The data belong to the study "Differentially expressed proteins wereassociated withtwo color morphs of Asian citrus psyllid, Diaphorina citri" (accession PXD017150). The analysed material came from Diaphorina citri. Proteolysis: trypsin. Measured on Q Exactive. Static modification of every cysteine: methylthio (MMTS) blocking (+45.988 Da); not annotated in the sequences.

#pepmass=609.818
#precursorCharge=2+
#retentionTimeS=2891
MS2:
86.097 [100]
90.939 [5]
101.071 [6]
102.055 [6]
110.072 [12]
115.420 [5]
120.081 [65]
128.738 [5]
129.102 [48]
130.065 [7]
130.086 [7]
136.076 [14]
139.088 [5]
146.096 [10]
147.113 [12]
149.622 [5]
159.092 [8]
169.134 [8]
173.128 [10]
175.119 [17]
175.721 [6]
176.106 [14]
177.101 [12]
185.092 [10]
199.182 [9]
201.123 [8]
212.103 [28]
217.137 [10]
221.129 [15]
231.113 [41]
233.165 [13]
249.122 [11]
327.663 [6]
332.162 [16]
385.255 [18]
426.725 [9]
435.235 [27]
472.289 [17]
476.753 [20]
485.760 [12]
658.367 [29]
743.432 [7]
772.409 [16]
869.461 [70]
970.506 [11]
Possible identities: {"FTTPNWSPIR": "confident"}
Mods: none; Elemental formula: C57H83N15O15; Explained intensity: 68%; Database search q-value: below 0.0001; Precursor neutral mass: 1217.621 Da; Order not fixed by the main ion series: F1-T2, P8-I9
Interpreted peaks:
86.097	immonium L/I
869.461	y7
120.081	immonium F
231.113	b2-H2O
658.367	y5
212.103	int PN
435.235	y7^2
476.753	y8-H2O^2
385.255	y3
472.289	y4
175.119	y1
772.409	y6
332.162	b3-H2O
221.129	a2
485.760	y8^2
249.122	b2
970.506	y8
185.092	int SP
426.725	y7-NH3^2
159.092	immonium W